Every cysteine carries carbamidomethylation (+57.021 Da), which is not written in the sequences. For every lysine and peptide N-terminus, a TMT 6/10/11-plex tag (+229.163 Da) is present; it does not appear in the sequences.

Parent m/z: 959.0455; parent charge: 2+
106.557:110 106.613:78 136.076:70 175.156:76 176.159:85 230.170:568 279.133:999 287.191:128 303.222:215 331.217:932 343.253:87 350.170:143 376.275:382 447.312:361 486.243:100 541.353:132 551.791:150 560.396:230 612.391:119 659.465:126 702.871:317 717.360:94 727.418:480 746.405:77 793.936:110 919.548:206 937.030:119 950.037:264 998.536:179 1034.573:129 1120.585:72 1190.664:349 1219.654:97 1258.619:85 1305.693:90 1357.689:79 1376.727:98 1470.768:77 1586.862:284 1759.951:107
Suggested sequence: TPIADGVDMEVIAK (high, 99%)
Chemical formula: C79[13C]8H147N17[15N]2O26S
Monoisotopic mass: 1916.0694 Da
Error: +3.7 ppm
Explained intensity: 65%
Bond coverage: 10 of 13
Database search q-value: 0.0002
Protein: ATP-dependent zinc metalloprotease FtsH (ftsH, A0ABX6NET4)
Location: 339-352
Order not shown by the fragments: P2-I3, G6-V7, M9-E10
Assignments: 230.170 -> intact tag, 303.222 -> a1, 331.217 -> b1, 376.275 -> y1, 447.312 -> y2, 541.353 -> b3, 560.396 -> y3, 612.391 -> b4, 659.465 -> y4, 727.418 -> b5, 793.936 -> y13^2+, 919.548 -> y6, 950.037 -> parent-18^2+, 998.536 -> b8, 1034.573 -> y7, 1190.664 -> y9, 1258.619 -> b10, 1305.693 -> y10, 1357.689 -> b11, 1376.727 -> y11, 1470.768 -> b12, 1586.862 -> y13

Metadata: Taxonomy: Oceanidesulfovibrio marinus. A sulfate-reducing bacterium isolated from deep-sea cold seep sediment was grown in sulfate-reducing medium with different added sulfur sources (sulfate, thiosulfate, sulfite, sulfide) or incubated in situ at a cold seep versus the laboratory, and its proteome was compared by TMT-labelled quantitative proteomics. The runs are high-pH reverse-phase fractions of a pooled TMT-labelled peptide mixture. The sample: run type: fraction series; strain: CS1; material: cells. Digestion was done with trypsin. Run on Q Exactive Plus, fragmented with HCD.